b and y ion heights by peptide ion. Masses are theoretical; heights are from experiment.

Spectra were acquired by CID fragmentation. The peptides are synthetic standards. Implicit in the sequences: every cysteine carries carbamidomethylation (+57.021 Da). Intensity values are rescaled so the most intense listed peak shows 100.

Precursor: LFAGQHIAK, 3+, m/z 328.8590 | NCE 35
147.113;1.0 [y1]
218.150;1.0 [y2]
234.650;5.0 [y4(2+)]
261.160;21.0 [b2]
298.679;1.0 [y5(2+)]
362.709;100.0 [y7(2+)]
436.243;27.0 [y8(2+)]
468.293;1.0 [y4]

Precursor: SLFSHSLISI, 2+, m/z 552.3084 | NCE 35
201.123;10.0 [b2]
219.134;42.0 [y2]
332.218;14.0 [y3]
443.245;5.0 [b8(2+)]
452.250;10.0 [y8(2+)]
486.761;31.0 [b9(2+)]
508.792;1.0 [y9(2+)]
532.334;2.0 [y5]
572.283;1.0 [b5]
659.315;2.0 [b6]
756.425;3.0 [y7]
772.399;30.0 [b7]
885.483;100.0 [b8]
903.493;10.0 [y8]
972.515;16.0 [b9]

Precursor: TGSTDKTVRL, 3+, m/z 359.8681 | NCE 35
159.076;15.0 [b2]
244.663;10.0 [y4(2+)]
246.108;2.0 [b3]
288.203;5.0 [y2]
295.643;2.0 [b6(2+)]
308.711;12.0 [y5(2+)]
346.167;3.0 [b7(2+)]
347.156;2.0 [b4]
366.224;1.0 [y6(2+)]
387.271;8.0 [y3]
416.748;9.0 [y7(2+)]
460.264;100.0 [y8(2+)]
462.183;6.0 [b5]
473.751;5.0 [b9(2+)]
488.319;86.0 [y4]
590.278;4.0 [b6]

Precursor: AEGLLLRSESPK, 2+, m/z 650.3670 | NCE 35
244.166;2.0 [y2]
258.108;14.0 [b3]
331.198;13.0 [y3]
371.193;18.0 [b4]
408.732;4.0 [y7(2+)]
420.751;14.0 [b8(2+)]
460.240;1.0 [y4]
465.274;25.0 [y8(2+)]
484.277;12.0 [b5]
485.272;14.0 [b9(2+)]
521.816;51.0 [y9(2+)]
528.788;7.0 [b10(2+)]
547.272;4.0 [y5]
550.327;4.0 [y10(2+)]
577.314;8.0 [b11(2+)]
597.361;6.0 [b6]
614.848;4.0 [y11(2+)]
703.373;2.0 [y6]
753.462;2.0 [b7]
816.457;100.0 [y7]
840.494;2.0 [b8]
929.541;63.0 [y8]
969.536;8.0 [b9]
1042.625;36.0 [y9]
1153.621;15.0 [b11]

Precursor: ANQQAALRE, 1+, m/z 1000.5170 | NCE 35
314.146;2.0 [b3]
417.246;2.0 [y3]
442.204;4.0 [b4]
488.283;7.0 [y4]
513.242;12.0 [b5]
559.320;9.0 [y5]
584.279;7.0 [b6]
687.378;5.0 [y6]
697.363;10.0 [b7]
815.437;18.0 [y7]
853.464;100.0 [b8]
929.480;4.0 [y8]

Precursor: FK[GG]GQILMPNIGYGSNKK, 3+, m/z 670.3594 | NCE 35
267.156;2.0 [y5(2+)]
288.150;1.0 [b4(2+)]
344.692;3.0 [b5(2+)]
348.687;1.0 [y6(2+)]
377.198;3.0 [y7(2+)]
389.251;4.0 [y3]
390.214;15.0 [b2]
401.235;6.0 [b6(2+)]
433.740;11.0 [y8(2+)]
447.235;5.0 [b3]
466.755;7.0 [b7(2+)]
476.283;10.0 [y4]
490.762;5.0 [y9(2+)]
515.281;7.0 [b8(2+)]
533.304;17.0 [y5]
539.288;100.0 [y10(2+)]
572.303;9.0 [b9(2+)]
575.294;11.0 [b4]
604.808;28.0 [y11(2+)]
628.845;11.0 [b10(2+)]
657.355;12.0 [b11(2+)]
661.350;29.0 [y12(2+)]
688.378;25.0 [b5]
696.367;16.0 [y6]
717.892;18.0 [y13(2+)]
738.887;14.0 [b12(2+)]
753.389;71.0 [y7]
767.398;8.0 [b13(2+)]
781.922;6.0 [y14(2+)]
801.462;47.0 [b6]
810.432;69.0 [y15(2+)]
810.914;81.0 [b14(2+)]
866.473;17.0 [y8]
931.501;17.0 [y16(2+)]
932.502;72.0 [b7]
980.516;8.0 [y9]
1029.555;2.0 [b8]
1077.569;52.0 [y10]
1143.598;4.0 [b9]
1208.609;7.0 [y11]
1256.682;1.0 [b10]
1321.693;1.0 [y12]

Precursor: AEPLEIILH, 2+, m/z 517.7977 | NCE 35
201.087;5.0 [b2]
417.758;100.0 [y7(2+)]
495.329;2.0 [y4]
624.372;1.0 [y5]
653.350;1.0 [b6]
834.508;17.0 [y7]

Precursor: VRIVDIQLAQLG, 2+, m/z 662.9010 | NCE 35
317.182;3.0 [y3]
369.261;1.0 [b3]
388.219;2.0 [y4]
468.329;5.0 [b4]
469.295;7.0 [b8(2+)]
501.303;4.0 [y5]
504.814;12.0 [b9(2+)]
568.843;66.0 [b10(2+)]
583.356;3.0 [b5]
613.367;2.0 [y11(2+)]
625.385;100.0 [b11(2+)]
629.362;7.0 [y6]
696.440;10.0 [b6]
742.446;2.0 [y7]
824.499;10.0 [b7]
857.473;1.0 [y8]
937.583;12.0 [b8]
1008.620;15.0 [b9]
1136.679;13.0 [b10]

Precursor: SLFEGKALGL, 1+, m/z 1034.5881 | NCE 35
348.192;2.0 [b3]
477.234;6.0 [b4]
501.340;4.0 [y5]
534.256;6.0 [b5]
558.361;8.0 [y6]
662.351;18.0 [b6]
687.404;6.0 [y7]
733.388;58.0 [b7]
834.472;11.0 [y8]
846.472;100.0 [b8]
903.493;35.0 [b9]

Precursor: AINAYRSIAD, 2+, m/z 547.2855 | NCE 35
185.128;9.0 [b2]
205.082;30.0 [y2]
299.171;12.0 [b3]
318.166;2.0 [y3]
370.208;19.0 [b4]
388.706;6.0 [b7(2+)]
405.198;8.0 [y4]
445.248;16.0 [b8(2+)]
455.225;39.0 [y8(2+)]
480.767;61.0 [b9(2+)]
511.767;5.0 [y9(2+)]
533.272;6.0 [b5]
561.299;17.0 [y5]
689.373;16.0 [b6]
724.362;46.0 [y6]
776.405;12.0 [b7]
795.400;20.0 [y7]
889.489;100.0 [b8]
909.442;64.0 [y8]
960.526;12.0 [b9]

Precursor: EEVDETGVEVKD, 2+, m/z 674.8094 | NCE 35
259.092;10.0 [b2]
262.140;43.0 [y2]
358.161;4.0 [b3]
361.208;28.0 [y3]
473.188;9.0 [b4]
490.251;100.0 [y4]
496.233;2.0 [y9(2+)]
545.767;20.0 [y10(2+)]
589.319;18.0 [y5]
602.230;10.0 [b5]
608.291;12.0 [b11(2+)]
610.288;2.0 [y11(2+)]
646.341;58.0 [y6]
703.278;4.0 [b6]
747.388;58.0 [y7]
760.300;2.0 [b7]
859.368;29.0 [b8]
876.431;22.0 [y8]
988.411;16.0 [b9]
991.458;58.0 [y9]
1087.479;34.0 [b10]
1090.526;28.0 [y10]